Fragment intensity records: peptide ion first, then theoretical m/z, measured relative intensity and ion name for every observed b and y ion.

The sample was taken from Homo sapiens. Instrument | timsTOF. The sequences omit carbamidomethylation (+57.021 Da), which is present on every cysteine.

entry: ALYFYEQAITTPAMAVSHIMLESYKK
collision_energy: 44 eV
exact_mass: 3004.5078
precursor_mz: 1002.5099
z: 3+
msms:
  - [348.19, 6558, "b3"]
  - [495.26, 5981, "b4"]
  - [525.30, 1558, "y4"]
  - [618.33, 6724, "y10^2"]
  - [654.35, 2131, "y5"]
  - [658.32, 7212, "b5"]
  - [787.37, 3196, "b6"]
  - [804.42, 738, "y14^2"]
  - [852.94, 1721, "y15^2"]
  - [898.47, 4180, "y7"]
  - [903.47, 6802, "y16^2"]
  - [915.42, 1639, "b7"]
  - [953.99, 5493, "y17^2"]
  - [986.46, 3362, "b8"]
  - [1010.53, 7622, "y18^2"]
  - [1011.55, 4753, "y8"]
  - [1046.05, 2788, "y19^2"]
  - [1099.55, 3442, "b9"]
  - [1110.08, 5410, "y20^2"]
  - [1174.60, 10000, "y21^2"]
  - [1176.59, 7295, "b21^2"]
  - [1235.65, 5000, "y10"]
  - [1256.13, 3689, "y22^2"]
  - [1301.64, 3362, "b11"]

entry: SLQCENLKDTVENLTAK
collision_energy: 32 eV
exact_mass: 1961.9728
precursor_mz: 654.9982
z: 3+
msms:
  - [546.32, 6113, "y5"]
  - [675.37, 8057, "y6"]
  - [817.91, 7778, "y14^2"]
  - [873.42, 10000, "b15^2"]
  - [881.94, 7778, "y15^2"]
  - [973.48, 7778, "b8"]
  - [1118.61, 1204, "y10"]

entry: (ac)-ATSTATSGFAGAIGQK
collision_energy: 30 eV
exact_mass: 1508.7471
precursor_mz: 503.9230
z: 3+
msms:
  - [287.17, 4558, "y6^2"]
  - [322.69, 2131, "y7^2"]
  - [573.34, 10000, "y6"]
  - [644.37, 1904, "y7"]
  - [719.32, 1724, "b8"]
  - [791.44, 1157, "y8"]
  - [848.46, 272, "y9"]
  - [866.39, 3992, "b9"]

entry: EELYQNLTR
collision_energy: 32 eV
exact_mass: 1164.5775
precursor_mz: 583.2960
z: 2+
msms:
  - [259.09, 3933, "b2"]
  - [276.17, 373, "y2"]
  - [372.18, 2747, "b3"]
  - [389.25, 4949, "y3"]
  - [503.29, 5493, "y4"]
  - [535.24, 1559, "b4"]
  - [631.35, 8643, "y5"]
  - [663.30, 2135, "b5"]
  - [794.42, 10000, "y6"]
  - [907.50, 8169, "y7"]
  - [1036.54, 1729, "y8"]

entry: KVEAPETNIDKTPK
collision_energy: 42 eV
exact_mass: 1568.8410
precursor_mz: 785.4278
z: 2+
msms:
  - [345.21, 5898, "y3"]
  - [428.25, 4893, "b4"]
  - [473.31, 4390, "y4"]
  - [525.30, 3596, "b5"]
  - [588.34, 6904, "y5"]
  - [654.35, 4893, "b6"]
  - [916.51, 1511, "y8"]
  - [982.52, 4102, "b9"]
  - [1045.55, 2230, "y9"]
  - [1142.61, 10000, "y10"]
  - [1225.64, 3381, "b11"]

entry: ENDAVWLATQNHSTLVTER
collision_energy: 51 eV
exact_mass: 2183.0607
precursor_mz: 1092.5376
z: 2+
msms:
  - [430.16, 10000, "b4"]
  - [529.23, 6621, "b5"]
  - [715.30, 7402, "b6"]
  - [805.44, 8960, "y7"]
  - [828.39, 4285, "b7"]
  - [942.50, 1948, "y8"]
  - [1184.60, 2727, "y10"]
  - [1242.57, 6362, "b11"]
  - [1469.77, 7271, "y13"]

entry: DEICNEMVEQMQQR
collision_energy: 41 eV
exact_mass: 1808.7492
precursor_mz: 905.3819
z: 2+
msms:
  - [245.08, 6699, "b2"]
  - [303.18, 1068, "y2"]
  - [358.16, 5728, "b3"]
  - [431.24, 9609, "y3"]
  - [518.19, 8447, "b4"]
  - [562.28, 971, "y4"]
  - [632.23, 8545, "b5"]
  - [690.34, 5728, "y5"]
  - [761.28, 3203, "b6"]
  - [819.38, 3787, "y6"]
  - [892.32, 1262, "b7"]
  - [918.45, 10000, "y7"]
  - [991.39, 5435, "b8"]
  - [1049.49, 9224, "y8"]
  - [1178.53, 7378, "y9"]
  - [1292.57, 874, "y10"]
  - [1452.60, 4758, "y11"]

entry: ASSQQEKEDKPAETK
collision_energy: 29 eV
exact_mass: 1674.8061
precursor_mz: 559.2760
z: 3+
msms:
  - [545.29, 10000, "y5"]
  - [650.31, 7256, "b12^2"]
  - [759.38, 7017, "y13^2"]
  - [788.41, 5322, "y7"]
  - [802.89, 4194, "y14^2"]

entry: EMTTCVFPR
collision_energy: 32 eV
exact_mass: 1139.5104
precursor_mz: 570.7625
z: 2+
msms:
  - [261.09, 9121, "b2"]
  - [272.17, 10000, "y2"]
  - [419.24, 8789, "y3"]
  - [518.31, 6812, "y4"]
  - [678.34, 5386, "y5"]
  - [779.39, 7583, "y6"]
  - [880.43, 9561, "y7"]

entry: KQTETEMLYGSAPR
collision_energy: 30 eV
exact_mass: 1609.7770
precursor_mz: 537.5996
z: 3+
msms:
  - [272.17, 10000, "y2"]
  - [430.24, 3909, "y4"]
  - [481.24, 4512, "b8^2"]
  - [487.25, 5791, "b4"]
  - [487.26, 4211, "y5"]
  - [588.30, 1504, "b5"]
  - [650.33, 6992, "y6"]
  - [717.34, 5640, "b6"]
  - [763.41, 4211, "y7"]
  - [848.38, 4136, "b7"]
  - [961.47, 5186, "b8"]